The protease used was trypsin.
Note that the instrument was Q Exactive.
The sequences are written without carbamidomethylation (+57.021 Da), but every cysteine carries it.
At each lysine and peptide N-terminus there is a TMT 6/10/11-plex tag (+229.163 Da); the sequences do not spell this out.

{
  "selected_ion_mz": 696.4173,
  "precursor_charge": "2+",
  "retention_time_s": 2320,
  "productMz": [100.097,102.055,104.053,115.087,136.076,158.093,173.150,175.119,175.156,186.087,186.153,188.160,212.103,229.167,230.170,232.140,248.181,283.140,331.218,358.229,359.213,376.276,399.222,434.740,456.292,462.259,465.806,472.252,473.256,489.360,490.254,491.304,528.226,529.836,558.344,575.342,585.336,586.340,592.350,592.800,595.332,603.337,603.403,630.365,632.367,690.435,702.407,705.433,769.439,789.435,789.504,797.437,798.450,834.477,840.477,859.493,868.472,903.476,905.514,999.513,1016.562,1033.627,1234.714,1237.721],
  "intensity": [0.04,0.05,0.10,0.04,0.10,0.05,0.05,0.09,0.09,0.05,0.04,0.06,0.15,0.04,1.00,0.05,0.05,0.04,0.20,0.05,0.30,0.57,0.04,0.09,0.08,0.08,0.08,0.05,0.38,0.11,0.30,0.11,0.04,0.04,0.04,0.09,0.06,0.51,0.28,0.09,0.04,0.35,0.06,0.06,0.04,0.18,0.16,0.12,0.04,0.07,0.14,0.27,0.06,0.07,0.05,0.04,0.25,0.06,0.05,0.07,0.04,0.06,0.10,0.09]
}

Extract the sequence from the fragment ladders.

The precursor ion at m/z 696.4173 carries charge 2+, so its neutral mass is 1390.820 Da.

y series from the C-terminal end, starting value H2O + H+ (19.018):
y1 376.276: +357.258 = K(+229.16)
y2 489.360: +113.084 = L/I
y3 603.403: +114.043 = N
y4 690.435: +87.032 = S
y5 789.504: +99.069 = V
y7 1033.627: +244.123 = a gap that fits F + P, or L/I + M (order open)
Step from the last y ion to MH+: 358.20 = E with the terminal +229.16

b-ion series, N-terminus onward, starting at 1.007 (a proton):
b1 359.213: +358.206 = E with the terminal +229.16
b2 490.254: +131.041 = M
b3 603.337: +113.083 = L/I
b4 702.407: +99.070 = V
b5 789.435: +87.028 = S
b6 903.476: +114.041 = N
b7 1016.562: +113.086 = L/I
Delta mass, final b ion to full peptide (MH+ minus water): 357.25 = K(+229.16)

The spectrum matches EMLVSNLK, whose calculated mass is 1390.826 Da. Caveat: nothing in these steps tells L from I.

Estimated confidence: firm, 99%
Ions assigned: imm. E at 102.055, imm. M at 104.053, intact tag at 230.170, a1 at 331.218, b1 at 359.213, y1 at 376.276, a2 at 462.259, y2 at 489.360, b2 at 490.254, a3 at 575.342, b3 at 603.337, y3 at 603.403, y4 at 690.435, b4 at 702.407, b5 at 789.435, y5 at 789.504, b6 at 903.476, b7 at 1016.562, y7 at 1033.627
Probably co-isolated: QDLPNAMNAAEITDK (3+), giving b2 at 473.256, y2 at 491.304, b3 at 586.340, y3 at 592.350, y4 at 705.433, b5 at 797.437, y5 at 834.477, b6 at 868.472, y6 at 905.514, b7 at 999.513